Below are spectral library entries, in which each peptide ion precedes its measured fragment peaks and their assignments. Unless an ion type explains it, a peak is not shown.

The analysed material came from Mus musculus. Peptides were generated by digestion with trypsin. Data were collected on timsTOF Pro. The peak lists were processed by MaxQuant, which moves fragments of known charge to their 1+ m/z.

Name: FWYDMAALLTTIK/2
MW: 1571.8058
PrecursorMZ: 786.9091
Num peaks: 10
306.1559 97 a2
407.2637 20 y8-NH3(2+)
462.2919 58 y4
575.3740 67 y5
688.4675 49 y6
759.4951 100 y7
830.5229 37 y8
885.3480 22 b7
961.5724 64 y9
1239.6578 48 y11
Confidence in the match: confident

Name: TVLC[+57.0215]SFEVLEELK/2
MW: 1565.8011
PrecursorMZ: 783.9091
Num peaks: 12
373.1938 12 internal VLC[+57.0215]
389.2394 15 y3
518.2851 18 y4
618.2922 17 y10-H2O(2+)
631.3651 67 y5
683.8453 15 y11(2+)
730.4343 16 y6
859.4798 18 y7
1006.5446 69 y8
1093.5828 100 y9
1253.6168 15 y10
1366.6971 22 y11
Confidence in the match: confident

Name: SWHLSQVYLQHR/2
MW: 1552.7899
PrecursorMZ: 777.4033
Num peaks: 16
411.1779 52 b3
524.2612 13 b4
553.3225 4 y4
716.3798 10 y5
721.3461 18 b6-H2O
768.9020 12 p-NH3(2+)
815.4496 6 y6
838.4235 9 b7
926.4850 4 y7-NH3
943.5016 4 y7
1030.5436 47 y8
1143.6281 31 y9
1214.6393 8 a10
1242.6158 4 b10
1280.6906 100 y10
1553.8007 84 p
Confidence in the match: confident

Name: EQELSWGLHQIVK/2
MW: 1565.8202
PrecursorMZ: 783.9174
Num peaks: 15
240.0947 39 b2-H2O
246.1779 11 y2
469.3134 11 y4-H2O
487.3212 46 y4
569.2458 13 b5-H2O
596.2653 23 b10-NH3(2+)
624.3793 34 y5
655.3656 11 y11(2+)
710.8867 16 y12-NH3(2+)
794.4902 47 y7
980.5756 11 y8
1067.5968 57 y9
1180.6956 16 y10
1309.7314 17 y11
1566.8210 100 p
Confidence in the match: confident